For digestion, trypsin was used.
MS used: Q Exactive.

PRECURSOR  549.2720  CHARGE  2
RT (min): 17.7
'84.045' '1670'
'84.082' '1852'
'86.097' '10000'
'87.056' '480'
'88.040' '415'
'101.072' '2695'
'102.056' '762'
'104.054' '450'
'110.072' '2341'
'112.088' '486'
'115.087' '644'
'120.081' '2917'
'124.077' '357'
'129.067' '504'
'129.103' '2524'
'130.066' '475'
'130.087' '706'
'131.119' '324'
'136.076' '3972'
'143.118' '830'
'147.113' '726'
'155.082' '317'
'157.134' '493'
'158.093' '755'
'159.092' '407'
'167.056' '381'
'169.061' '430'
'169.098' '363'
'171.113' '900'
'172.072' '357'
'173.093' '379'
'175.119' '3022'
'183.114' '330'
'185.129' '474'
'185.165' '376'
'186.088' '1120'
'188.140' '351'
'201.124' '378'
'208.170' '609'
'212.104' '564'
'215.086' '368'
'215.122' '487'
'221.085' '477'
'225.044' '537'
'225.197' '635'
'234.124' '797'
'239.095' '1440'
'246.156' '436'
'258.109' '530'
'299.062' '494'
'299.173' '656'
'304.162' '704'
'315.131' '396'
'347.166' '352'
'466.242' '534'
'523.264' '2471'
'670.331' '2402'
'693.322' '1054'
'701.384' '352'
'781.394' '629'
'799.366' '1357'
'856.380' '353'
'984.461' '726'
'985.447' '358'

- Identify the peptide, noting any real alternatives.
  LGQEFGGYAR
Confidence: 99%
Next best: none

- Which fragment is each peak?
  84.045 = imm E-H2O | 86.097 = imm L/I | 101.072 = imm Q | 102.056 = imm E | 112.088 = imm R-NH3 | 120.081 = imm F | 136.076 = imm Y | 143.118 = a2 | 158.093 = y1-NH3 | 171.113 = b2 | 175.119 = y1 | 186.088 = internal GQ | 246.156 = y2 | 258.109 = internal QE | 299.173 = b3 | 315.131 = internal GQE | 466.242 = y4 | 523.264 = y5 | 670.331 = y6 | 799.366 = y7 | 984.461 = y9

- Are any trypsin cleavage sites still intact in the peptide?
  Zero missed sites.

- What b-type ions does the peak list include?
  b2 and b3.

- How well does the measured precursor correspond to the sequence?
  The expected m/z is 549.2724, making the error -0.6 ppm.